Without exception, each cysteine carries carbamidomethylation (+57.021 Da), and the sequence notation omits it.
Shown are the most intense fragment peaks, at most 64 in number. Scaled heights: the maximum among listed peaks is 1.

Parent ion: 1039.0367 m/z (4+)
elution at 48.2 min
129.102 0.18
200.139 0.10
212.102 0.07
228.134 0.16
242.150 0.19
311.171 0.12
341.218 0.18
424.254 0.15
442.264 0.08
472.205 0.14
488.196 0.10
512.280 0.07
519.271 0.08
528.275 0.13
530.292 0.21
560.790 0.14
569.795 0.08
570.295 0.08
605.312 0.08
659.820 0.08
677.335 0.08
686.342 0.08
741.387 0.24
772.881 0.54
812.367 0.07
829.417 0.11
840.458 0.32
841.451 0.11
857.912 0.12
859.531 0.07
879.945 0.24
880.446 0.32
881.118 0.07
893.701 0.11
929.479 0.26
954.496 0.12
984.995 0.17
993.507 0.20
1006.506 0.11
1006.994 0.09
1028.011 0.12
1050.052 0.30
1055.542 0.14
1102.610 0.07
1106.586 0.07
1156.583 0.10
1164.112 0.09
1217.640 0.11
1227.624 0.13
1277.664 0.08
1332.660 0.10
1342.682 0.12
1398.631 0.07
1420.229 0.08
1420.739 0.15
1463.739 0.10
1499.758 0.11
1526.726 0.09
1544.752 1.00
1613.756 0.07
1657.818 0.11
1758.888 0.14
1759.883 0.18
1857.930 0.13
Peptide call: KINSSPNVNTTASGVEDLNIIQVTIPDDDNERLSKVEK (very strong)
Modified residues: none; Elemental formula: C175H294N50O66; Matched intensity: 84%; Organism: Homo sapiens; Neutral mass: 4152.118 Da
What each peak is: y7 (859.531) | y9 (1102.610) | y10 (1217.640) | y11 (1332.660) | y13 (1544.752) | y13 2+ (772.881) | y14 (1657.818) | y14 2+ (829.417) | y15 (1758.888) | y15 2+ (879.945) | y16 (1857.930) | y16 2+ (929.479) | y17 2+ (993.507) | y18 2+ (1050.052) | y19 2+ (1106.586) | y22 2+ (1277.664) | y25 2+ (1420.229) | y26 2+ (1463.739) | b5 (530.292) | b7 (741.387) | b8 (840.458) | b9 (954.496) | b10 (1055.542) | b10 2+ (528.275) | b11 (1156.583) | b12 (1227.624) | b14 2+ (686.342) | b17 2+ (857.912) | b20 2+ (1028.011) | y1-H2O (129.102) | y13-H2O (1526.726) | y17-NH3 2+ (984.995) | b5-H2O (512.280) | b10-H2O 2+ (519.271) | b11-H2O 2+ (569.795) | b11-NH3 2+ (570.295) | b12-H2O 2+ (605.312) | b14-H2O 2+ (677.335) | int(IN-CO) (200.139) | int(PN) (212.102) | int(IN) (228.134) | int(IQ) (242.150) | int(PNV) (311.171) | int(LNI) (341.218) | int(IQVT) (442.264) | int(EDLN) (472.205) | y15 2+ M+1 (880.446) | y25 2+ M+1 (1420.739) | y15 M+1 (1759.883)

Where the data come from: The sample originates from Homo sapiens. Sample conditions: clinical group: histologically normal; time: fetal; material: testis; extract: basic reversed-phase peptide fractionation; method: basic reversed-phase fractionation, LTQ Orbitrap Elite; fraction: 05. Enzymatic digestion was performed using trypsin. Fragmentation mode: HCD.